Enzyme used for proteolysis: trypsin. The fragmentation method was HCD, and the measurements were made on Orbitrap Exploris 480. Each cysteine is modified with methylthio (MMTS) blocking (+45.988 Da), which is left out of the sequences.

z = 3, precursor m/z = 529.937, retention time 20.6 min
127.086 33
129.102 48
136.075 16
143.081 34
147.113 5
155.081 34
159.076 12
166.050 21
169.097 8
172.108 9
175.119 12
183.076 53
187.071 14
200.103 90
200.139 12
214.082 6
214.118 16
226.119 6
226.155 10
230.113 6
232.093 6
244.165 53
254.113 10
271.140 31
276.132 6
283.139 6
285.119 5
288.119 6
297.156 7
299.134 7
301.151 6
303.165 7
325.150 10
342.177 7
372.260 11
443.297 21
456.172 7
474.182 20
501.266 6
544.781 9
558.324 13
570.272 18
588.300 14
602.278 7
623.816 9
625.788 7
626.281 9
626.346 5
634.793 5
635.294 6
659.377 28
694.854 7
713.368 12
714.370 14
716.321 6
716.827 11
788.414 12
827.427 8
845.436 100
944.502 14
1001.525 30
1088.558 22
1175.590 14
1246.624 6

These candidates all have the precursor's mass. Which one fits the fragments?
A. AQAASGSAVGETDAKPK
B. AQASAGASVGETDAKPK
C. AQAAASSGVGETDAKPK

Best fit: C
b and y ions with a match: 15 for A, 12 for B and 21 for C.

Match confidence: 0.99
Matched peaks:
y1-H2O: 129.10
internal-AA: 143.08
y1: 147.11
internal-AS: 159.08
a2: 172.11
b2-NH3: 183.08
internal-GE: 187.07
b2: 200.10
internal-AK: 200.14
internal-SSG-H2O: 214.08
internal-AAA: 214.12
y2-H2O: 226.16
internal-AAS: 230.11
internal-SSG: 232.09
y2: 244.17
b3-NH3: 254.11
b3: 271.14
internal-GET: 288.12
internal-AAAS: 301.15
b4-NH3: 325.15
b4: 342.18
y3: 372.26
y4: 443.30
y10 2+: 501.27
y11 2+: 544.78
y5: 558.32
y12 2+: 588.30
y13 2+: 623.82
y6: 659.38
y15 2+: 694.85
y7: 788.41
y8-H2O: 827.43
y8: 845.44
y9: 944.50
y10: 1001.53
y11: 1088.56
y12: 1175.59
y13: 1246.62